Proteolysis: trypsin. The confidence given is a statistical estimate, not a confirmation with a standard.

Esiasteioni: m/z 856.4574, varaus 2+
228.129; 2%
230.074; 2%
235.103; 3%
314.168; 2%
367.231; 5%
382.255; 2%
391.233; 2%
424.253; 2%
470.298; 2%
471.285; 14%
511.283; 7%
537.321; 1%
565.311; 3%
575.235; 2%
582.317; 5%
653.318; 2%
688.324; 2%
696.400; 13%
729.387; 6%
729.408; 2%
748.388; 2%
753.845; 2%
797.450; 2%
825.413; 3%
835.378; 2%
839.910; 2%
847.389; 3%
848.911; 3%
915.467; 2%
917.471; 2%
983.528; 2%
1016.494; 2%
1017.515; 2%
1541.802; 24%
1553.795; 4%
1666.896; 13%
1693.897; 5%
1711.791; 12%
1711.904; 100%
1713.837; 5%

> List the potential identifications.
[Carbamidomethyl]-LPVGSAFWTPQPNLK (strong)

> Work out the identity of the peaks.
b3 367.231 | b4 424.253 | y4 471.285 | b5 511.283 | b6 582.317 | y6 696.400 | b7 729.387 | y7 797.450 | b8 915.467 | y8 983.528 | y14 1541.802 | precursor 1711.904

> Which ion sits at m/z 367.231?
It is b3 at m/z 367.231: the first 3 residues (LPV), charge 1+.